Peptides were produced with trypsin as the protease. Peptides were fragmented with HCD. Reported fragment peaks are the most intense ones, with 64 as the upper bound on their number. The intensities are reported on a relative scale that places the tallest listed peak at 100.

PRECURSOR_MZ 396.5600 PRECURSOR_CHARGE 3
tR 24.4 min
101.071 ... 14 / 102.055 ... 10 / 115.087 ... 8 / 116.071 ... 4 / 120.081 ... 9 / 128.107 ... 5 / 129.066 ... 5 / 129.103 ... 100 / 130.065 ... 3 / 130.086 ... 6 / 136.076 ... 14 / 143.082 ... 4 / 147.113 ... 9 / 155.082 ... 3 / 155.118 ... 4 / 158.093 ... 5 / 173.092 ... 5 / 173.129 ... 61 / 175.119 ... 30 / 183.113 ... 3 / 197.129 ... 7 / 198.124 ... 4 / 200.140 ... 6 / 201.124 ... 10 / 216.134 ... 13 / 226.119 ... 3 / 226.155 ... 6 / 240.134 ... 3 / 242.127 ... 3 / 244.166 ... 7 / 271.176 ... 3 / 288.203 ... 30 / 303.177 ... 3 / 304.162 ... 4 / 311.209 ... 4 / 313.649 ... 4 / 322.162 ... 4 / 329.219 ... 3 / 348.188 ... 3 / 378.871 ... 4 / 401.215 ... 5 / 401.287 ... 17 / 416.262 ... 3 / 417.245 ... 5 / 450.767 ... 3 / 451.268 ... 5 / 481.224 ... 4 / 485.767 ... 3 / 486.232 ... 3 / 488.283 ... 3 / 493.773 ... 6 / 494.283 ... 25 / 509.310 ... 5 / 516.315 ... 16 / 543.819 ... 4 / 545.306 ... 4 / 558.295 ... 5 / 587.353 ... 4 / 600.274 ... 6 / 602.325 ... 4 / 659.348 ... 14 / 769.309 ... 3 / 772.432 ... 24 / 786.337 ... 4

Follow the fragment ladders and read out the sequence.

The neutral mass is 1186.658 Da for the 3+ precursor at m/z 396.5600.

We read the y series from the C-terminus, starting from water plus a proton (19.018):
y1 175.119: +156.101 = R
y2 288.203: +113.084 = L/I
y3 417.245: +129.042 = E
y4 545.306: +128.061 = Q
y5 659.348: +114.042 = N
y6 772.432: +113.084 = L/I
From: last y ion; to: whole peptide (MH+); difference: 415.23 = a gap of unknown composition

Combined: {415.23}LNQELR. These steps give only the mass of each gap. L = Leu or Ile.

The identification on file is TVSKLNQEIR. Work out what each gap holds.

TVSK weighs 415.243, for the gap of 415.23.
The peptide's calculated mass is 1186.667 Da.

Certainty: 90%
Annotation: a(2) = 173.129, y(1) = 175.119, y(2) = 288.203, y(8)++ = 494.283, y(6) = 772.432, imm. Q = 101.071, y(5) = 659.348, b(2) = 201.124, imm. E = 102.055, y(3) = 417.245, y(1)-NH3 = 158.093, y(4) = 545.306, y(9)++ = 543.819, int SKL-H2O = 311.209, b(2)-H2O = 183.113, y(8)-NH3++ = 485.767, y(2)-NH3 = 271.176, int SKL = 329.219, y(7)++ = 450.767